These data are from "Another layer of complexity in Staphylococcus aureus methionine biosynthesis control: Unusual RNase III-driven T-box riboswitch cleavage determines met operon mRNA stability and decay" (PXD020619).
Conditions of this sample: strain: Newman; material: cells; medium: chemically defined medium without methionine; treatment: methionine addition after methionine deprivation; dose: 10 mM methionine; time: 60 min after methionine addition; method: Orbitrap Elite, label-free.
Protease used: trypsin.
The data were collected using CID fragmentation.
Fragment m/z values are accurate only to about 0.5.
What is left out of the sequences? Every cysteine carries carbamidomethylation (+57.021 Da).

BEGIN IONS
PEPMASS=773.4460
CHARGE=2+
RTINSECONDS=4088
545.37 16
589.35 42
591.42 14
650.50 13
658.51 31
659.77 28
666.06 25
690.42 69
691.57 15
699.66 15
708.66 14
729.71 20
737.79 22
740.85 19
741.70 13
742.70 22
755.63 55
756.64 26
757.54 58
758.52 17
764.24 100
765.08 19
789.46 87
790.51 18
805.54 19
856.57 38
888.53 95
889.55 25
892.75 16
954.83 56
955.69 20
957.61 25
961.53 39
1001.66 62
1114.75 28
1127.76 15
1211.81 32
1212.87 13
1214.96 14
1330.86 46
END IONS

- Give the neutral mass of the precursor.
  1544.877 Da; that is (m/z − 1.00728) times 2.

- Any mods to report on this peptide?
  No modification to report.

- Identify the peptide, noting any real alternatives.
  SKSELLVVTGLSGAGK
ID confidence: 99%

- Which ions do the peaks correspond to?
  545.37 (b(5)), 589.35 (y(7)), 658.51 (b(6)), 666.06 (y(14)²⁺), 690.42 (y(8)), 691.57 (y(8) 13C), 757.54 (b(7)), 758.52 (b(7) 13C), 764.24 (prec-H2O²⁺), 789.46 (y(9)), 790.51 (y(9) 13C), 856.57 (b(8)), 888.53 (y(10)), 889.55 (y(10) 13C), 957.61 (b(9)), 1001.66 (y(11)), 1114.75 (y(12)), 1127.76 (b(11)), 1330.86 (y(14))

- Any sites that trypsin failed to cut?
  1; cleavage was missed after K2.